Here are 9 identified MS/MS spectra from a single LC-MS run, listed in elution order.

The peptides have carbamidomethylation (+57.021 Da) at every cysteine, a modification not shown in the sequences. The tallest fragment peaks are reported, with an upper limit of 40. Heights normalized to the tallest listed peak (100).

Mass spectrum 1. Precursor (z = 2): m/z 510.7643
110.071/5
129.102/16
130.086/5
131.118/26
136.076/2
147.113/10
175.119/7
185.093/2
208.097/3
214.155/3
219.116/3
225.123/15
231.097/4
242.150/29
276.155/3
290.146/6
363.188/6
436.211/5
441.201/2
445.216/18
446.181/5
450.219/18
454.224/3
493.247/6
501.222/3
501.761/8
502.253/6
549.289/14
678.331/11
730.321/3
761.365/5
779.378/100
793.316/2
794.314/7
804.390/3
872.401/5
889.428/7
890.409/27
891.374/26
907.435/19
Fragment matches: y1-H2O at 129.102 | y1-NH3 at 130.086 | y1 at 147.113 | a2 at 214.155 | b2-NH3 at 225.123 | internal-TE at 231.097 | b2 at 242.150 | y2 at 276.155 | y3 at 363.188 | y8-H2O(2+) at 445.216 | y4 at 450.219 | y8(2+) at 454.224 | p-H2O(2+) at 501.761 | p-NH3(2+) at 502.253 | y5 at 549.289 | y6 at 678.331 | y7-H2O at 761.365 | y7 at 779.378 | y8-H2O at 889.428 | y8-NH3 at 890.409 | y8 at 907.435
Proposed peptide: IQTEVSSEK
Assignment confidence: confident, 99%
Elemental formula: C42H73N11O18
Calculated mass: 1019.5135 Da
Backbone bonds with an ion: 8 of 8

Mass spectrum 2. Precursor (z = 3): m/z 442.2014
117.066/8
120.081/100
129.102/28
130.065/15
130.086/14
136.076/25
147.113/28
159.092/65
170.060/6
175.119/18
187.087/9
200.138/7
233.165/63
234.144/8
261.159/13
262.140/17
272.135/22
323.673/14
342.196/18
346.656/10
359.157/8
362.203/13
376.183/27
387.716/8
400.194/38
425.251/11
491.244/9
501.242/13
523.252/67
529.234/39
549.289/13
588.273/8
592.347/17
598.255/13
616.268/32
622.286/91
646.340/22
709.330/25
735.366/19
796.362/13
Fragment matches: imm. F at 120.081 | y1-H2O at 129.102 | y1-NH3 at 130.086 | y1 at 147.113 | imm. W at 159.092 | y2 at 262.140 | b2 at 272.135 | y5-NH3(2+) at 346.656 | y3-NH3 at 359.157 | y3 at 376.183 | b3 at 400.194 | a4 at 501.242 | y4 at 523.252 | b4 at 529.234 | a5 at 588.273 | b5-H2O at 598.255 | b5 at 616.268 | y5 at 709.330 | y6 at 796.362
Proposed peptide: RDQESWFNDK
Assignment confidence: confident, 99%
Elemental formula: C57H81N17O20
Calculated mass: 1323.5844 Da
Backbone bonds with an ion: 8 of 9
Likely interfering peptide: FIMESGAK [z=2] - b2 at 261.159 | y4 at 362.203 | y5 at 491.244 | y6 at 622.286 | y7 at 735.366

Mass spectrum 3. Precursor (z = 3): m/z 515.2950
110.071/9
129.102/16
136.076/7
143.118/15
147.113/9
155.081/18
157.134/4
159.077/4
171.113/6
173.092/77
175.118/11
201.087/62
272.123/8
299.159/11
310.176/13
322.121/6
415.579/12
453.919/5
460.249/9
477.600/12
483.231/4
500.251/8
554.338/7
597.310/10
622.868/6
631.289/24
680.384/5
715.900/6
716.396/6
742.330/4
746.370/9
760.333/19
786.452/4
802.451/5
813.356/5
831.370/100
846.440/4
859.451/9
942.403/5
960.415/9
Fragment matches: imm. H at 110.071 | a2 at 157.134 | y1 at 175.118 | y5(2+) at 299.159 | y11(3+) at 415.579 | y12(3+) at 453.919 | y4 at 460.249 | y13(3+) at 477.600 | y10(2+) at 554.338 | y5 at 597.310 | y11(2+) at 622.868 | y12(2+) at 680.384 | y13(2+) at 715.900 | y13(2+) 13C at 716.396
Proposed peptide: IADHGIKVLHGLDR
Assignment confidence: fairly confident, 90%
Elemental formula: C68H114N22O19
Calculated mass: 1542.8631 Da
Backbone bonds with an ion: 7 of 13

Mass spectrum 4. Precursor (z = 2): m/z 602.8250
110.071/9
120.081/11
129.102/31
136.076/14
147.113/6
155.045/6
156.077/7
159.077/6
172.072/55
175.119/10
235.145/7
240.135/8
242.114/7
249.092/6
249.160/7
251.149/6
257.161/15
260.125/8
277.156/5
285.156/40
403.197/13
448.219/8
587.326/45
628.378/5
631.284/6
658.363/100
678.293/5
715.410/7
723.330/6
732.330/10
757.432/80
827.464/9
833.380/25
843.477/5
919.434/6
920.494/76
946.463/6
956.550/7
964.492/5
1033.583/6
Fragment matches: imm. Y at 136.076 | b2-NH3 at 155.045 | b2 at 172.072 | y1 at 175.119 | internal-IY-CO at 249.160 | a3 at 257.161 | internal-IY at 277.156 | b3 at 285.156 | b4 at 448.219 | y5 at 587.326 | y6 at 658.363 | y7 at 757.432 | y8 at 920.494 | y9 at 1033.583
Proposed peptide: GNIYVAGQNIR
Assignment confidence: confident, 99%
Elemental formula: C52H85N17O16
Calculated mass: 1203.6360 Da
Backbone bonds with an ion: 6 of 10

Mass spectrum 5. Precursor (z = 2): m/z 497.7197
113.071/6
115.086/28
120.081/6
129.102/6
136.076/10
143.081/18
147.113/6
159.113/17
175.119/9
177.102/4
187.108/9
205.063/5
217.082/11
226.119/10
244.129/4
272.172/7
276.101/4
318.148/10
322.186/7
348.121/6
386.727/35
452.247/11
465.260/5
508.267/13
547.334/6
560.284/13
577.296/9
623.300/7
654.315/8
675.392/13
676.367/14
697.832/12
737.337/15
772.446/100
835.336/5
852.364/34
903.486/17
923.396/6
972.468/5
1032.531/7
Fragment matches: a2 at 115.086 | imm. F at 120.081 | b2 at 143.081 | y1 at 175.119 | y2 at 322.186 | y3 at 508.267 | y5 at 737.337 | y6-NH3 at 835.336 | y6 at 852.364 | y7 at 923.396
Proposed peptide: AADNDWFR
Assignment confidence: fairly confident, 90%
Elemental formula: C44H59N13O14
Calculated mass: 993.4304 Da
Backbone bonds with an ion: 6 of 7
Likely interfering peptide: VSGMSEMPGAFKPR [z=3] - b2 at 187.108 | b3 at 244.129 | y2 at 272.172 | y4 at 547.334 | y6 at 675.392 | y7 at 772.446 | y8 at 903.486 | y9 at 1032.531

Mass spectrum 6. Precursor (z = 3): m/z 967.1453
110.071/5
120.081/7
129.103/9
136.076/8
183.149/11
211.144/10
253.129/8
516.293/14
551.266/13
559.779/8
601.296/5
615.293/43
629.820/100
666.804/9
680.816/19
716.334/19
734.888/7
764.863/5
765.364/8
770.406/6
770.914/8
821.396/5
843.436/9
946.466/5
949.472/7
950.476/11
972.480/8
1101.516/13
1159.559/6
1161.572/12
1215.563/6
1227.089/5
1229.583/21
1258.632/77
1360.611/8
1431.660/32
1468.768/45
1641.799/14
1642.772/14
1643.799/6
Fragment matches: imm. F at 120.081 | y1-H2O at 129.103 | imm. Y at 136.076 | internal-PL-CO at 183.149 | internal-PL at 211.144 | b4 at 516.293 | b9(2+) at 551.266 | b10(2+) at 615.293 | y11(2+) at 629.820 | b11(2+) at 680.816 | b12(2+) at 716.334 | y13(2+) at 734.888 | b13(2+) at 764.863 | b13(2+) 13C at 765.364 | y14(2+) at 770.406 | y14(2+) 13C at 770.914 | b14(2+) at 821.396 | b7 at 843.436 | y8 at 950.476 | b8 at 972.480 | b9 at 1101.516 | y10 at 1161.572 | b10 at 1229.583 | y11 at 1258.632 | b11 at 1360.611 | b12 at 1431.660 | y13 at 1468.768 | b14 at 1641.799
Proposed peptide: RPYVPTEEEQMAPLPPNPFTELSEK
Assignment confidence: fairly confident, 90%
Elemental formula: C130H199N31O42S
Calculated mass: 2898.4110 Da
Backbone bonds with an ion: 11 of 24

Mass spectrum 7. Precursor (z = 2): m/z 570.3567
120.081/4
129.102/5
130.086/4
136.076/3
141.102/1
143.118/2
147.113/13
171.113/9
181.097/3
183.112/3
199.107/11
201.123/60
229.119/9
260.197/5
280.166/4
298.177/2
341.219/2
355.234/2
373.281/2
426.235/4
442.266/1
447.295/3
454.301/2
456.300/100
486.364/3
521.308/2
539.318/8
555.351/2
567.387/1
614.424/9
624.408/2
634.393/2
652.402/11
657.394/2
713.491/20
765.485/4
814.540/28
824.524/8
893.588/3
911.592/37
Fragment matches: y1-H2O at 129.102 | y1-NH3 at 130.086 | y1 at 147.113 | internal-PT-CO at 171.113 | internal-PT-H2O at 181.097 | internal-PT at 199.107 | a2 at 201.123 | b2 at 229.119 | y2 at 260.197 | a3 at 298.177 | internal-VQL at 341.219 | internal-QLL at 355.234 | y3 at 373.281 | internal-PTVQ at 426.235 | internal-TVQL at 442.266 | y8-H2O(2+) at 447.295 | internal-VQLL at 454.301 | y8(2+) at 456.300 | y4 at 486.364 | internal-PTVQL at 539.318 | y5 at 614.424 | internal-PTVQLL at 652.402 | y6 at 713.491 | y7 at 814.540 | y8-H2O at 893.588 | y8 at 911.592
Proposed peptide: DLPTVQLLIK
Assignment confidence: confident, 99%
Elemental formula: C53H94N12O15
Calculated mass: 1138.6962 Da
Backbone bonds with an ion: 8 of 9

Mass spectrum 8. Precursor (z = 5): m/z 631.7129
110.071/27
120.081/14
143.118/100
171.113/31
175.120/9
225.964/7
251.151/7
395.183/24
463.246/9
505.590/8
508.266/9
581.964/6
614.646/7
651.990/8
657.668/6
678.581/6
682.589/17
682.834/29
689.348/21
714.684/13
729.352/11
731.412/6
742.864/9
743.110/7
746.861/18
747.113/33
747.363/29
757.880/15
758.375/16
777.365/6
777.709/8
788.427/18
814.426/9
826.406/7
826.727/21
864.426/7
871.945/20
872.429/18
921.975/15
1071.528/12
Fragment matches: imm. H at 110.071 | imm. F at 120.081 | a2 at 143.118 | b2 at 171.113 | y1 at 175.120 | internal-HL at 251.151 | internal-AWH at 395.183 | y8(2+) at 463.246 | y13(3+) at 505.590 | internal-AWHL at 508.266 | y16(3+) at 614.646 | y17(3+) at 657.668 | y12(2+) at 689.348 | y19(3+) at 714.684 | y6 at 731.412 | y13(2+) at 757.880 | y20(3+) at 758.375 | y21(3+) at 777.365 | y7 at 788.427 | y14(2+) at 814.426 | y22(3+) at 826.406 | y15(2+) at 871.945 | y19(2+) at 1071.528
Proposed peptide: AVAWHLFGMGNEVDIHSAFFHGNTLLDR
Assignment confidence: confident, 99%
Elemental formula: C144H208N40O39S
Calculated mass: 3153.5243 Da
Backbone bonds with an ion: 15 of 27

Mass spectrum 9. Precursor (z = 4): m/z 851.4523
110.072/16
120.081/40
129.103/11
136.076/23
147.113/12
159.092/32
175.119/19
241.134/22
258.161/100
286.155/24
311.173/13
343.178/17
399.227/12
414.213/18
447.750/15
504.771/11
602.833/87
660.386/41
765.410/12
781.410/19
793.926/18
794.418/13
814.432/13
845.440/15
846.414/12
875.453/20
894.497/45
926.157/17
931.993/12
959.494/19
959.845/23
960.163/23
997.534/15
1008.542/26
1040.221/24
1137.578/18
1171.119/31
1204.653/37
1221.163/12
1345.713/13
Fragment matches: imm. H at 110.072 | imm. F at 120.081 | imm. Y at 136.076 | imm. W at 159.092 | y1 at 175.119 | a2 at 258.161 | b2 at 286.155 | internal-PVN at 311.173 | b3 at 343.178 | y6(2+) at 399.227 | b4 at 414.213 | y7(2+) at 447.750 | y8(2+) at 504.771 | y10(2+) at 602.833 | y5 at 660.386 | y13(2+) at 765.410 | y14(2+) at 793.926 | y15(2+) at 875.453 | y7 at 894.497 | y16(2+) at 931.993 | y25(3+) at 959.494 | y17(2+) at 997.534 | y8 at 1008.542 | y20(2+) at 1171.119 | y10 at 1204.653
Proposed peptide: WVGALTSTFVPLHMIYGPLDPVNPHPQFIR
Assignment confidence: confident, 99%
Elemental formula: C162H240N40O39S
Calculated mass: 3401.7747 Da
Backbone bonds with an ion: 16 of 29

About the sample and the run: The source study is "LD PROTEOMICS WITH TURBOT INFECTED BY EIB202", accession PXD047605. Sample species: Scophthalmus maximus. Sample details: material: liver lipid droplets; time: 48 hours post-injection; treatment: PBS injection (control). Cleavage enzyme: trypsin. The peptide ions were fragmented by HCD; the mass spectrometer was Q Exactive HF.